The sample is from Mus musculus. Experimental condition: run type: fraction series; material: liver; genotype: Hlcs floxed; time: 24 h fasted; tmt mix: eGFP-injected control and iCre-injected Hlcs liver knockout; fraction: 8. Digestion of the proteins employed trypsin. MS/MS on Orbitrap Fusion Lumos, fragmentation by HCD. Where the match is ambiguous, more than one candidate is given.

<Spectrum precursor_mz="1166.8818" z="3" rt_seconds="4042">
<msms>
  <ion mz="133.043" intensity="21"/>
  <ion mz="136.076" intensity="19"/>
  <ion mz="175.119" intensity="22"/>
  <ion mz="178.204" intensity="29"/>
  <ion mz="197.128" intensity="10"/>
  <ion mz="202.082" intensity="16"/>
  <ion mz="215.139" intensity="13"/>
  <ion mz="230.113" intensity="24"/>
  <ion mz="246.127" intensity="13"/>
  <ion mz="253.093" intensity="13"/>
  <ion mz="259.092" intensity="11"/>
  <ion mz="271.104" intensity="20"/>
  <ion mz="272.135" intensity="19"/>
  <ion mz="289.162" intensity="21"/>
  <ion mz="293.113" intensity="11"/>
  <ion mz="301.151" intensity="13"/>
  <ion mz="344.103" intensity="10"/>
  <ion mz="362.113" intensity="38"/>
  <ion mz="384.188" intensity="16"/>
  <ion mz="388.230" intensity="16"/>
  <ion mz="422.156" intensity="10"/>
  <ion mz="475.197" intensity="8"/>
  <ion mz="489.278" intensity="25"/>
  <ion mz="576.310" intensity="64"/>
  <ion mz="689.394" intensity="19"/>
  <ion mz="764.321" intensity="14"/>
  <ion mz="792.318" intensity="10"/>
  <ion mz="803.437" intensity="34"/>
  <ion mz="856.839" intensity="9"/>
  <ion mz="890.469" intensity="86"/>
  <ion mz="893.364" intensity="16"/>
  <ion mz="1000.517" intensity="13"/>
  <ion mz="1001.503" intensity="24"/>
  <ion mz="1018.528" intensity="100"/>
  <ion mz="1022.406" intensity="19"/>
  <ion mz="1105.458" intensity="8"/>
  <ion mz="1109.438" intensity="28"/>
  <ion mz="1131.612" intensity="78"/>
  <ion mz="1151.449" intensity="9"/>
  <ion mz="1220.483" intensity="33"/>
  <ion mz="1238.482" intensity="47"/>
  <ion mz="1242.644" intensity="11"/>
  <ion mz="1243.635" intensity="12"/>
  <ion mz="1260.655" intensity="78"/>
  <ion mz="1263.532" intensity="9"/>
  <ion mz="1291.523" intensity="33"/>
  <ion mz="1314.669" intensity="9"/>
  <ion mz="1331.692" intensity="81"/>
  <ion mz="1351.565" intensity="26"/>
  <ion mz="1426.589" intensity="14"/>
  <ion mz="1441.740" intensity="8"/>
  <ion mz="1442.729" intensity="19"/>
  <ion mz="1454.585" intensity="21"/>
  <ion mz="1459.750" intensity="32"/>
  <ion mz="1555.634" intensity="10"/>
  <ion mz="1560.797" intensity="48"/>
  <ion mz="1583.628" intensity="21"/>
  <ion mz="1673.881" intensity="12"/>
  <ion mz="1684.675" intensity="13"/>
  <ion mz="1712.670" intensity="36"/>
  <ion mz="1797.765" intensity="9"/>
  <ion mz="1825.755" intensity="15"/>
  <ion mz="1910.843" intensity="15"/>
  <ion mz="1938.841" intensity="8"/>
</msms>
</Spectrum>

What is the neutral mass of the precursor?
Evaluating 3 × (m/z − 1.00728) gives 3497.624 Da.

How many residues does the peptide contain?
30 amino acid residues.

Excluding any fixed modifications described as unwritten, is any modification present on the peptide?
Yes, the following: carbamidomethylation on C3.

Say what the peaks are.
175.119 = y1, 289.162 = y2, 388.230 = y3, 489.278 = y4, 576.310 = y5, 689.394 = y6, 803.437 = y7, 890.469 = y8, 1018.528 = y9, 1131.612 = y10, 1260.655 = y11, 1331.692 = y12, 1459.750 = y13, 1560.797 = y14, 1673.881 = y15, 202.082 = b2, 362.113 = b3, 475.197 = b4, 1105.458 = b9, 1220.483 = b10, 1291.523 = b11, 1454.585 = b12, 1583.628 = b13, 792.318 = b13^2+, 1712.670 = b14, 856.839 = b14^2+, 1825.755 = b15, 1938.841 = b16, 272.135 = y2-NH3, 1000.517 = y9-H2O, 1001.503 = y9-NH3, 1242.644 = y11-H2O, 1243.635 = y11-NH3, 1314.669 = y12-NH3, 1441.740 = y13-H2O, 1442.729 = y13-NH3, 344.103 = b3-H2O, 1263.532 = a11, 1426.589 = a12, 1555.634 = a13, 1684.675 = a14, 1797.765 = a15, 1910.843 = a16, 197.128 = int. LT-H2O, 215.139 = int. LT, 230.113 = int. TQ, 259.092 = int. EE, 293.113 = int. YE, 301.151 = int. TQA, 422.156 = int. YEE, 133.043 = Imm-C(cam), 136.076 = Imm-Y

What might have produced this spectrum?
* NSC(cam)ISEEERDAYEELLTQAEIQSNISTVNR | 99%

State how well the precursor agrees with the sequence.
That is an error of +0.6 ppm, since the calculated m/z is 1166.8812.